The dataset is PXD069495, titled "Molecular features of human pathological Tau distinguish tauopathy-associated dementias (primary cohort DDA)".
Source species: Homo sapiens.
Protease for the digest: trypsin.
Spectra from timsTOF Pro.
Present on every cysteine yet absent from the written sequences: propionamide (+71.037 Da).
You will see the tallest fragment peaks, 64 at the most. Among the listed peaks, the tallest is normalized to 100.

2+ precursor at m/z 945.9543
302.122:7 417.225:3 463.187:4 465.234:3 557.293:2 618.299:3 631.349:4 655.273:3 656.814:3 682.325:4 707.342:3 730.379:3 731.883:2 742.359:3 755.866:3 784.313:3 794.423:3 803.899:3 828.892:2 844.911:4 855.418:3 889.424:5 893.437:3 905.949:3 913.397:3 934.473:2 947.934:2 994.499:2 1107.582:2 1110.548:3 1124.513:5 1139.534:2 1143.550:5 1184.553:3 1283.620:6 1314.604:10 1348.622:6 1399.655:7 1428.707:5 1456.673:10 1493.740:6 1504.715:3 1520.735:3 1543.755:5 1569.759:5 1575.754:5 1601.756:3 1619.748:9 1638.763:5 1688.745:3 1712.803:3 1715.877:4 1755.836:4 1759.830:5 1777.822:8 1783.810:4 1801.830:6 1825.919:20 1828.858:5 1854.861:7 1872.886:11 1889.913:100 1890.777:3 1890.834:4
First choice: TYSILCSEEYTIQNR
Probability: 90%
Molecular formula: C81H127N21O29S
Calculated monoisotopic mass: 1889.8829 Da
Neutral mass: 1889.894 Da
Residues whose order the peaks leave open: T1-I4, L5-C6, S7-E9, T11-I12, Q13-R15
Peak annotations: y(3)+ 417.225, b(4)+ 465.234, y(5)+ 631.349, y(6)+ 794.423, y(9)+ 1139.534, b(12)-H2O+ 1456.673